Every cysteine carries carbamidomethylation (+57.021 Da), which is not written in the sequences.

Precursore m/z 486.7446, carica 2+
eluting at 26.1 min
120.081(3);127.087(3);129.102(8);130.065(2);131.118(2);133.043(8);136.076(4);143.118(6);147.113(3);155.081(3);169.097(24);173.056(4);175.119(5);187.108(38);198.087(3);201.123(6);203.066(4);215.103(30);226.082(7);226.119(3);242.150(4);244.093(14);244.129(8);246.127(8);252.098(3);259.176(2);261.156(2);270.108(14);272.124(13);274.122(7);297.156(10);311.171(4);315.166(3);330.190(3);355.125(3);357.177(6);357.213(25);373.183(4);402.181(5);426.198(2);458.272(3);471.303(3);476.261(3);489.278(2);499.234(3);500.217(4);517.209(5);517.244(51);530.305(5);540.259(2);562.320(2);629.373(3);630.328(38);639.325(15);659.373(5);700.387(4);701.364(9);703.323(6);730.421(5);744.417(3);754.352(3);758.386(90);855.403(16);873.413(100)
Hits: {"VDGALCLD(-18.01)K": "90%"}
PTMs: dehydration on D8; Molecular formula: C41H69N11O14S; Theoretical neutral mass: 971.4746 Da; Precursor error: +0.0 ppm; Taxon: Mus musculus; Order not fixed by the main ion series: none
Annotated peaks: 129.102 y1-H2O+; 133.043 imm C(cam); 147.113 y1+; 173.056 int DG; 187.108 a2+; 215.103 b2+; 226.119 y2-H2O+; 242.150 int GAL; 244.093 int DGA; 244.129 y2+; 246.127 int LC-CO; 272.124 b3+; 274.122 int LC; 357.177 int DGAL; 357.213 y3+; 402.181 int GALC; 499.234 y4-H2O+; 500.217 y4-NH3+; 517.244 y4+; 630.328 y5+; 701.364 y6+; 758.386 y7+; 855.403 y8-H2O+; 873.413 y8+

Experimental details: Sample origin: Mus musculus. Proteins from plasma digested with trypsin, peptides fractionated offline (Dionex Ultimate 3000), separated by Easy-nLC 1200 and measured on Orbitrap Exploris 480 or Q Exactive HF; DDA library runs, DIA for samples. Digestion: trypsin. How were the ions fragmented? By HCD.